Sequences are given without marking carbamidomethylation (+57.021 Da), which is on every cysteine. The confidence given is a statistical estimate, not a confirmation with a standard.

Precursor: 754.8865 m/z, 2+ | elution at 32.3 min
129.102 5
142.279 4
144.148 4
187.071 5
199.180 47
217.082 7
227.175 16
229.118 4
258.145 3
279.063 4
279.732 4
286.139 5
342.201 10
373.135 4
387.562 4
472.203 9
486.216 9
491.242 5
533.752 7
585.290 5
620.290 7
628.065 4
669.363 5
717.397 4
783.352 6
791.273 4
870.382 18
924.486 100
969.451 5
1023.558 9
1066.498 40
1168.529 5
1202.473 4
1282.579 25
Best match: GEIDAVPSAPVNPSR
Posterior probability: 90%
Competing matches: -
Modified residues: none
Chemical formula: C64H105N19O23
Monoisotopic mass: 1507.7631 Da
Mass error: -3.1 ppm
Explained intensity: 35%
Bonds covered: 4 of 14
From protein: GYF domain-containing protein gyf-1 (gyf-1, Q09237)
Neutral mass: 1507.758 Da
Stretches of unproven order: G1-E2, I3-A5, P7-A9, P10-R15
Identified fragments: 187.071 b2, 286.139 internal DAV, 486.216 b5, 585.290 b6, 669.363 y6, 924.486 y9, 1023.558 y10

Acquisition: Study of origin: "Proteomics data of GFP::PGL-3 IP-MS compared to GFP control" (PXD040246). The sample material stems from Caenorhabditis elegans. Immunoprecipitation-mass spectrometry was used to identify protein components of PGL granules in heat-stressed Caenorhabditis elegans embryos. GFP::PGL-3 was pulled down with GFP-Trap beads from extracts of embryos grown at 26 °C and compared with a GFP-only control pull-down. Digested with trypsin. The peptide ions were fragmented by HCD; the mass spectrometer was Orbitrap Exploris 480.